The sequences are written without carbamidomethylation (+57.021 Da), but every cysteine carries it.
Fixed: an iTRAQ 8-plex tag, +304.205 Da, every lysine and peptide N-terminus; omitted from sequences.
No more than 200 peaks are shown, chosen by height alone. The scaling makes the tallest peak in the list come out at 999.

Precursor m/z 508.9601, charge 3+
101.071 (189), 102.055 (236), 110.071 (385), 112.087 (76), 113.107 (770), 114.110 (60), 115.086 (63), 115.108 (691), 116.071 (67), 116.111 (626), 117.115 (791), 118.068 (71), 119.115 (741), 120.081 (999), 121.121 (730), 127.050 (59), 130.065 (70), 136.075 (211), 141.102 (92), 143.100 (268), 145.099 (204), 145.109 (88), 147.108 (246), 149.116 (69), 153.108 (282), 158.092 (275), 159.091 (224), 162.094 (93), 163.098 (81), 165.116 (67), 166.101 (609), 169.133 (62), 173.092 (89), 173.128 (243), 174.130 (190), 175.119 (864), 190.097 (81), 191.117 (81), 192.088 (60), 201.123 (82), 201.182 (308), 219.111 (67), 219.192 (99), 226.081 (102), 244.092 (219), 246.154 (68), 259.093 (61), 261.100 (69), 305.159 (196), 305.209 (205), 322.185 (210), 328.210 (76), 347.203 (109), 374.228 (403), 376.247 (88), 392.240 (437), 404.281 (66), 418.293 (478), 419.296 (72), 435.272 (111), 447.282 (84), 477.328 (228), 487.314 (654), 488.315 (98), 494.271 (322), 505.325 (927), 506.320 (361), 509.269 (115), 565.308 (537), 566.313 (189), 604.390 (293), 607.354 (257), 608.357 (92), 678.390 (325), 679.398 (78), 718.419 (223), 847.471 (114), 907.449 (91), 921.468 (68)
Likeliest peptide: SLVNELAFTAR
Match confidence: 0.99
Formula: C61[13C]7H113N18[15N]O20
Precursor error: -1.9 ppm
Share of listed intensity explained: 53%
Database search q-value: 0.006
Measured neutral mass: 1523.858 Da
Specificity: one end was not made by the enzyme
Residues the ladder does not order: N4-E5
Peak annotations: 505.33 [b2] | 175.12 [y1] | 117.12 [reporter ion] | 113.11 [reporter ion] | 119.12 [reporter ion] | 121.12 [reporter ion] | 115.11 [reporter ion] | 487.31 [b2-H2O] | 116.11 [reporter ion] | 565.31 [y5] | 392.24 [b1] | 678.39 [y6] | 494.27 [y4] | 604.39 [b3] | 158.09 [y1-NH3] | 102.06 [immonium E] | 477.33 [a2] | 305.21 [whole tag] | 566.31 [y5 13C] | 847.47 [b5] | 347.20 [y3] | 488.32 [b2-H2O 13C] | 679.40 [y6 13C] | 112.09 [immonium R-NH3] | 921.47 [y8] | 246.15 [y2] | 114.11 [reporter ion]

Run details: Protease used: trypsin. Spectra were acquired on Q Exactive.